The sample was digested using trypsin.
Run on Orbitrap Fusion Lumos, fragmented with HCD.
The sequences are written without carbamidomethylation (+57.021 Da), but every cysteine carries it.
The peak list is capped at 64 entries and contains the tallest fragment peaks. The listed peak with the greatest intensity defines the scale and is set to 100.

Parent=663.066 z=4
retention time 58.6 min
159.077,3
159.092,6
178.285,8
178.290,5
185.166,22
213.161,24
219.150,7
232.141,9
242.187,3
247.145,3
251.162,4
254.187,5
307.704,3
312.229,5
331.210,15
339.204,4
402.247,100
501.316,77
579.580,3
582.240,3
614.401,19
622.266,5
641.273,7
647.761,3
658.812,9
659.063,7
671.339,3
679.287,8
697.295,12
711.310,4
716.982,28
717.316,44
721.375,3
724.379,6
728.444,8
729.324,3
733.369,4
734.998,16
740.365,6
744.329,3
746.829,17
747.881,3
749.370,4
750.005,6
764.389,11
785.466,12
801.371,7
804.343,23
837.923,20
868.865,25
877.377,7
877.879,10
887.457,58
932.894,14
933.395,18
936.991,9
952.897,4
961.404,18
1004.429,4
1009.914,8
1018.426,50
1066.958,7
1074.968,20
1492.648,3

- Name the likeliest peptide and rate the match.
  DAWDAMAHHQMVVDEQGNLVAVGR
How sure: 0.99

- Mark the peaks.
  a2 (159.077) | W immonium (159.092) | internal-LV-CO (185.166) | internal-LV (213.161) | y2 (232.141) | y5^2+ (251.162) | y6^2+ (307.704) | y3 (331.210) | y4 (402.247) | y5 (501.316) | b15^3+ (579.580) | b10^2+ (582.240) | y6 (614.401) | b16^3+ (622.266) | b17^3+ (641.273) | b11^2+ (647.761) | precursor-NH3^4+ (658.812) | precursor-NH3^4+ M+1 (659.063) | b18^3+ (679.287) | b12^2+ (697.295) | b19^3+ (716.982) | b19^3+ M+1 (717.316) | y7 (728.444) | b13^2+ (746.829) | b20^3+ (750.005) | y8 (785.466) | b14^2+ (804.343) | b15^2+ (868.865) | b16^2+ (932.894) | b16^2+ M+1 (933.395) | b17-NH3^2+ (952.897) | b17^2+ (961.404) | b18-NH3^2+ (1009.914) | b18^2+ (1018.426) | b19^2+ (1074.968) | b13 (1492.648)

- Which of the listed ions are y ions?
  y2, y3, y4, y5, y6, y7 and y8.